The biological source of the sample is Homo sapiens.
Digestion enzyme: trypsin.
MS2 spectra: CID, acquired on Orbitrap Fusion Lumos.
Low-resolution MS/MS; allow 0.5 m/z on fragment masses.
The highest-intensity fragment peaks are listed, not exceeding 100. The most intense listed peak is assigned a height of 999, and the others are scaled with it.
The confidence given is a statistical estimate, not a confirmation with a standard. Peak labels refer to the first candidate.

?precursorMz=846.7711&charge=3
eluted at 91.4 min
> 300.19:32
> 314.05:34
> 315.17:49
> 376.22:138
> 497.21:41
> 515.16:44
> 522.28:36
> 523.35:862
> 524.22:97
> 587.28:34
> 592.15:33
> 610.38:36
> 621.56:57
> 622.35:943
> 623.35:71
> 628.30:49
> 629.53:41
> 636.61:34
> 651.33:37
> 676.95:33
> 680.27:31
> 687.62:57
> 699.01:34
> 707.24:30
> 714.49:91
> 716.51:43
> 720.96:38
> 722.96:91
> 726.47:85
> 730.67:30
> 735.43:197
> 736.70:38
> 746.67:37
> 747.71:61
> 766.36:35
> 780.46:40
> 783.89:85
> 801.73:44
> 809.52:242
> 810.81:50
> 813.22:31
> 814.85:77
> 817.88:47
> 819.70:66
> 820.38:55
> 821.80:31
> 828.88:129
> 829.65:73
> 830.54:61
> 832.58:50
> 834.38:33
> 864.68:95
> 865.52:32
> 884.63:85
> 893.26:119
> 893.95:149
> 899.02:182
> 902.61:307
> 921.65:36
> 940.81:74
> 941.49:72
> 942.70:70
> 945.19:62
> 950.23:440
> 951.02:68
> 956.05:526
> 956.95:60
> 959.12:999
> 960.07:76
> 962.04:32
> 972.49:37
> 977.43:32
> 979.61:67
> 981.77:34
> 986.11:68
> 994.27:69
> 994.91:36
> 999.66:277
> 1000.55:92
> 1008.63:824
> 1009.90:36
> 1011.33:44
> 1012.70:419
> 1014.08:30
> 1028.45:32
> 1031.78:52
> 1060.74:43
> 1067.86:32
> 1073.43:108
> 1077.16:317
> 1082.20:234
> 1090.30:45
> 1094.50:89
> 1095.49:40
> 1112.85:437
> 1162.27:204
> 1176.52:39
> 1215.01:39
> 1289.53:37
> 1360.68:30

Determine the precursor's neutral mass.
That works out to 2537.291 Da: (m/z − 1.00728) × 3.

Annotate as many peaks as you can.
376.22 y1; 523.35 y2; 622.35 y3; 735.43 y4; 864.68 y5; 979.61 y6; 1094.50 y7; 726.47 y8^2+; 783.89 y9^2+; 899.02 y11^2+; 956.05 y12^2+; 1012.70 y13^2+; 1077.16 y14^2+; 1112.85 y15^2+; 1162.27 y16^2+; 315.17 b3; 515.16 b5; 628.30 b6; 972.49 b9; 722.96 b11^2+; 780.46 b12^2+; 902.61 b14^2+; 959.12 b15^2+; 1008.63 b16^2+; 1082.20 b17^2+; 497.21 b5-H2O; 828.88 b13-H2O^2+; 893.26 b14-H2O^2+; 999.66 b16-H2O^2+; 1073.43 b17-NH3^2+ or b17-H2O^2+; 524.22 y2 13C; 623.35 y3 13C; 865.52 y5 13C; 1095.49 y7 13C

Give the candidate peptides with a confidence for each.
SQVAELNDDDK(tmt)DDEIVFK(tmt) (high, 99%)